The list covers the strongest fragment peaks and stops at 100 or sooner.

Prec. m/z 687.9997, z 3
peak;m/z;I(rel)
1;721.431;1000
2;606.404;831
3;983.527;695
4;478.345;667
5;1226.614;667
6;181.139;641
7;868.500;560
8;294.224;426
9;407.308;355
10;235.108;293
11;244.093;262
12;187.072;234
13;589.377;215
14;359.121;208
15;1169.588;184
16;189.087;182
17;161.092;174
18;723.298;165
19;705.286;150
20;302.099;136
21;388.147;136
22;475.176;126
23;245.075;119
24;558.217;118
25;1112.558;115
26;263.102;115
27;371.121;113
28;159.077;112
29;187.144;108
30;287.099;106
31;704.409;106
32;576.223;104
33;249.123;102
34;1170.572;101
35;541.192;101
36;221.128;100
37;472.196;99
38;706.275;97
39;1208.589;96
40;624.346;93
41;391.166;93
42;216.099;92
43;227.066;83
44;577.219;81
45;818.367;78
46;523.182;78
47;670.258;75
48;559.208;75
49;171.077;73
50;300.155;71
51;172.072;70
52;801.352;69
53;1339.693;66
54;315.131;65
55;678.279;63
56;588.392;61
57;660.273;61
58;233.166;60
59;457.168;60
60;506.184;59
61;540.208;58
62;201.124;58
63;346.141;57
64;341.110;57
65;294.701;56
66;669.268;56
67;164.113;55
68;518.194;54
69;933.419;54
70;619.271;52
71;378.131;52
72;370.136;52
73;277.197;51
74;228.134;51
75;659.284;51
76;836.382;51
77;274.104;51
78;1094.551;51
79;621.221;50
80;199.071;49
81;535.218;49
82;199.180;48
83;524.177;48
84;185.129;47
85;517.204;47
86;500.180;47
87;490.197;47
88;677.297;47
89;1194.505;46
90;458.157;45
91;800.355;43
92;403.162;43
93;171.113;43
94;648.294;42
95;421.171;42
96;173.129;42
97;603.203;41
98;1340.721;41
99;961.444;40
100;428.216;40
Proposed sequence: STNGDTFLGGEDFDQALLR(+6.02) (firm, 99%)
Calculated mass: 2060.9746 Da | Matched intensity: 76% | Backbone bonds with an ion: 14 of 18 | From protein: Stress-70 protein, mitochondrial (HSPA9, P38646) | Location: 266-284 | Organism: Homo sapiens
What each peak is:
159.08: int. GE-CO
161.09: a2
164.11: y1-NH3
171.08: b2-H2O
171.11: int. LG
172.07: int. NG
181.14: y1
185.13: int. AL
187.07: int. GE
189.09: b2
216.10: int. TN
221.13: int. TF-CO
228.13: int. LGG
235.11: int. DF-CO
244.09: int. DQ
249.12: int. TF
263.10: int. DF
274.10: int. GDT
277.20: y2-NH3
287.10: int. NGD
294.22: y2
302.10: int. GED
315.13: int. DQA
359.12: int. GGED
378.13: int. DFD
388.15: int. TNGD
407.31: y3
421.17: int. GDTF
428.22: int. DQAL
457.17: b5-H2O
458.16: b5-NH3
475.18: b5
478.35: y4
558.22: b6-H2O
576.22: b6
589.38: y5-NH3
606.40: y5
704.41: y6-NH3
705.29: b7-H2O
706.28: b7-NH3
721.43: y6
723.30: b7
818.37: b8-H2O
836.38: b8
868.50: y7
983.53: y8
1094.55: y9-H2O
1169.59: y10
1226.61: y11
1339.69: y12

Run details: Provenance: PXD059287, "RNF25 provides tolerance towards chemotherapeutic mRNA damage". Derived from Homo sapiens. Sample details: strain: HAP1; material: cells; dose: 5 µM; time: 4 hours; extract: diGly (ubiquitin remnant) peptide enrichment. Enzyme: trypsin. Acquisition: HCD on Q Exactive Plus.